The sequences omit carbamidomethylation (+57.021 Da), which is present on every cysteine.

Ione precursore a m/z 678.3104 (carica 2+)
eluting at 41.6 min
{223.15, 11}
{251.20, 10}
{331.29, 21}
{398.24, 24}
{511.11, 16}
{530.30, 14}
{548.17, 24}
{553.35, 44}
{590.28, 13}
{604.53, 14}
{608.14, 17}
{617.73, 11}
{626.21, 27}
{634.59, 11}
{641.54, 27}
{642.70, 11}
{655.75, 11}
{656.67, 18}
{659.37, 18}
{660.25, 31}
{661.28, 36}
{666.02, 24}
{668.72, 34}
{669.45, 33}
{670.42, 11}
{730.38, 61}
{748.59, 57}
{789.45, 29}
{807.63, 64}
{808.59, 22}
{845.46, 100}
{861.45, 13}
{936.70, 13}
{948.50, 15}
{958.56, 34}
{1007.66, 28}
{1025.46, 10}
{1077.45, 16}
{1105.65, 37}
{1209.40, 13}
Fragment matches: y6 (661.28), y7 (748.59), y8 (861.45), y9 (948.50), y10 (1077.45), b5 (608.14), b9 (1025.46), b11 (1209.40), b5-H2O (590.28), a2 (251.20), y3 or y6^2 (331.29), prec-H2O^2 (669.45)
Candidate: YDESISGSWPSK
ID confidence: firm
Alternative assignments: none close
Mods: none; Error: +1.6 ppm; Intensity explained: 25%; Bond coverage: 7 of 11; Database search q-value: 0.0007; Protein: AP-1 accessory protein LAA1 (LAA1, P39526); Neutral mass: 1354.606 Da; Order not fixed by the main ion series: Y1-D2, G7-W9, P10-S11

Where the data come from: Sample species: Saccharomyces cerevisiae. The sample: run type: fraction series; material: daughter cells; time: one synchronized cell cycle from virgin G1 cells; fraction: 2. Proteolysis: trypsin. Acquired on LTQ Orbitrap. Fragments were measured at unit resolution, so match them within 0.5 m/z.